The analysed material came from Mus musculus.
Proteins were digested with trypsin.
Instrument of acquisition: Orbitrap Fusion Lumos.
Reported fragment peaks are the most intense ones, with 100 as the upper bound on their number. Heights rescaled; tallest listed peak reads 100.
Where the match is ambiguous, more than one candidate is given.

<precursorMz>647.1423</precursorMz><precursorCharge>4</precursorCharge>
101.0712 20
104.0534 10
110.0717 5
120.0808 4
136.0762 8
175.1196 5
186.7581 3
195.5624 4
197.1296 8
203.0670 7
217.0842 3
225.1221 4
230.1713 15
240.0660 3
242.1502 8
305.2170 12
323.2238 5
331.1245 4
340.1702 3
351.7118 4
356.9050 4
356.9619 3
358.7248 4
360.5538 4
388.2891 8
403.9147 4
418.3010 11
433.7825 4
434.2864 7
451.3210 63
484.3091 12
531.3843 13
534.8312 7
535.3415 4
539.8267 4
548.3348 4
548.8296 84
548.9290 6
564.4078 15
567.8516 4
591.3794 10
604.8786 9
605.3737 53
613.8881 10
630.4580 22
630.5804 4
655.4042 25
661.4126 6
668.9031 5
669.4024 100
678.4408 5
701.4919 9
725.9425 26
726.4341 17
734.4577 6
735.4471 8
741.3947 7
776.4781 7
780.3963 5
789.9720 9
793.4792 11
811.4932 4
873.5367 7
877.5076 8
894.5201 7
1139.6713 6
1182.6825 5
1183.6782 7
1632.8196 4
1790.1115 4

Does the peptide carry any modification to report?
Yes, as follows: a TMTpro tag on the N-terminus, a TMTpro tag on K1 and a TMTpro tag on K14.

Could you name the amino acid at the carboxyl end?
K, that is, lysine.

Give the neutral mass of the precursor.
2584.540 Da, which is the difference m/z − 1.00728 multiplied by 4.

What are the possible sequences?
(+304.21)-K(+304.21)ETELQLQLTDNLK(+304.21) [99%]

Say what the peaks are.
[(451.3210, "y1"), (564.4078, "y2"), (678.4408, "y3"), (793.4792, "y4"), (894.5201, "y5"), (433.7825, "b2^2"), (484.3091, "b3^2"), (548.8296, "b4^2"), (605.3737, "b5^2"), (669.4024, "b6^2"), (725.9425, "b7^2"), (789.9720, "b8^2"), (434.2864, "y1-17"), (661.4126, "y3-17"), (877.5076, "y5-17"), (539.8267, "b4-18^2"), (217.0842, "int(TD)"), (242.1502, "int(LQ)"), (331.1245, "int(TDN)"), (101.0712, "imm(Q)"), (305.2170, "intact tag")]

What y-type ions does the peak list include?
y1, y2, y3, y4 and y5.

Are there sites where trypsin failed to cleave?
1 altogether: after K1.

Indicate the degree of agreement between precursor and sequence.
The calculated m/z comes out at 647.1387, for an error of +5.5 ppm.